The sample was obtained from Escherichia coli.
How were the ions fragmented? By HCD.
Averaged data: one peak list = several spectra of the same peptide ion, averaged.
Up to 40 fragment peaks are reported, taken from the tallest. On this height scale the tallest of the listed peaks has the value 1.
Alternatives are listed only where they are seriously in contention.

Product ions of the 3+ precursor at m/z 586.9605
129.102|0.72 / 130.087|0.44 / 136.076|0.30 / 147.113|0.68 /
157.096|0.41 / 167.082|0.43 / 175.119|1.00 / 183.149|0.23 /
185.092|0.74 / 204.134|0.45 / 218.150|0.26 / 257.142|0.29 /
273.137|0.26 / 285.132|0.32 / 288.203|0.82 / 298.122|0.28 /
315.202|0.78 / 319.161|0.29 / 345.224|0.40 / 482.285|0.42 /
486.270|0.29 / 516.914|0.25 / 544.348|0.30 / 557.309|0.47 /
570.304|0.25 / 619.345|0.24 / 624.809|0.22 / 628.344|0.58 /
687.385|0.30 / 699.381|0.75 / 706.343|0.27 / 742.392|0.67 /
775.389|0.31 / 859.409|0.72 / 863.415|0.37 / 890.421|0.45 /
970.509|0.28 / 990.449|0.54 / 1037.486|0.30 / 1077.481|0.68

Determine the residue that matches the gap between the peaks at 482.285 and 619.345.
It works out to 137.060, which fits histidine (H) (residue mass 137.059).

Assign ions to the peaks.
y1 +R at 175.119; y3 +AV at 345.224; y4 +H at 482.285; y5 +H at 619.345; y7 +DE at 863.415; y11²⁺ at 624.809; y12²⁺ +Y at 706.343; y13³⁺ +H at 516.914; b6-H2O²⁺ at 319.161; a2 at 183.149; imm Y at 136.076

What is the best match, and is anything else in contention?
PLHYGSQIDEHHAVR, probability 99%